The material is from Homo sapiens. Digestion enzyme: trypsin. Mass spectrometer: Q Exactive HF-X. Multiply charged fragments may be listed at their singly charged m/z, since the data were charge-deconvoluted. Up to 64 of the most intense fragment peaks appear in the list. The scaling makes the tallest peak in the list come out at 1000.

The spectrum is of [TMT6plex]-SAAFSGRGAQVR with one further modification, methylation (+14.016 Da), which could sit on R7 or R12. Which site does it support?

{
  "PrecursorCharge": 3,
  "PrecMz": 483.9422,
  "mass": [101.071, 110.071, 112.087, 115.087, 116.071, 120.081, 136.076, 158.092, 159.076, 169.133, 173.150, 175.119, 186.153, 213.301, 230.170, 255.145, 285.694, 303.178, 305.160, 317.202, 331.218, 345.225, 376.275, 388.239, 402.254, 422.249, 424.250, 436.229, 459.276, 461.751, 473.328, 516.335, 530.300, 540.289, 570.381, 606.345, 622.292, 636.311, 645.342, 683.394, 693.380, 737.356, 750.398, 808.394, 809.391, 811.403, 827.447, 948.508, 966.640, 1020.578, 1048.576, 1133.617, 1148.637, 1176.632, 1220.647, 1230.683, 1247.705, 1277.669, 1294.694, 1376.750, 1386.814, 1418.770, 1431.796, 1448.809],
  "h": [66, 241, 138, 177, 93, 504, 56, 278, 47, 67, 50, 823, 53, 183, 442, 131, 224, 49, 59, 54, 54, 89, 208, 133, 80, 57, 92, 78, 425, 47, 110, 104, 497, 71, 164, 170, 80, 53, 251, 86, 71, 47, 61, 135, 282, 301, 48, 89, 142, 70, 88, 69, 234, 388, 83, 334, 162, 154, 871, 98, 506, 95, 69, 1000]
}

The observation of y1 at 175.119, y5 at 530.300 and b10 at 1176.632 is consistent with R7 and inconsistent with R12. R7 is the modified position, so the peptide reads [TMT6plex]-SAAFSGR[Methyl]GAQVR.

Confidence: 90%
Annotated peaks:
175.119: y1 +R
530.300: y5
1133.617: y11
317.202: b1 +[TMT6plex]-S
388.239: b2 +A
459.276: b3 +A
606.345: b4 +F
693.380: b5 +S
750.398: b6 +G
1048.576: b9 +R[Methyl]GA
1176.632: b10 +Q
158.092: y1-NH3
683.394: y6-NH3
827.447: y8-NH3
1020.578: a9
1148.637: a10
101.071: Q immonium
112.087: R-NH3 immonium
120.081: F immonium
230.170: intact tag